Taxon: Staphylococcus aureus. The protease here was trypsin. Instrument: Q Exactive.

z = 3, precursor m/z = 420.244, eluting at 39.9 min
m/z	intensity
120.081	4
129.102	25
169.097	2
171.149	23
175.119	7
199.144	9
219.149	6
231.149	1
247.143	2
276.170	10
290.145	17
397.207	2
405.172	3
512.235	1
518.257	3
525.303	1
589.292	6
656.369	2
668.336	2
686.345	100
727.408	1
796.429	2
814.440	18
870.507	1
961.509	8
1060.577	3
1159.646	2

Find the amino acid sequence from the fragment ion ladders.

Precursor at m/z 420.244 and 3+, hence neutral mass 1257.710 Da.

y ladder, read from the C-terminal end, beginning with water plus a proton (19.018):
y1 175.119: +156.101 = R
y2 290.145: +115.026 = D
y3 405.172: +115.027 = D
y4 518.257: +113.085 = L/I
y5 589.292: +71.035 = A
y6 686.345: +97.053 = P
y7 814.440: +128.095 = K
y8 961.509: +147.069 = F
y9 1060.577: +99.068 = V
y10 1159.646: +99.069 = V
Final y -> MH+: 99.07 = V

Peptide matched to the spectrum: VVVFKPAIDDR, computed mass 1257.708 Da. The steps do not tell L from I, so the letters chosen there are not shown by the ladders.

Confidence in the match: secure
Annotated peaks:
* 686.345 = y6
* 171.149 = a2
* 814.440 = y7
* 290.145 = y2
* 276.170 = int(FK)
* 199.144 = b2
* 961.509 = y8
* 175.119 = y1
* 589.292 = y5
* 219.149 = int(VF-CO)
* 120.081 = F immonium
* 1060.577 = y9
* 518.257 = y4
* 405.172 = y3
* 397.207 = int(PAID)
* 1159.646 = y10
* 169.097 = int(PA)
* 796.429 = y7-H2O
* 247.143 = int(VF)
* 668.336 = y6-H2O
* 512.235 = int(PAIDD)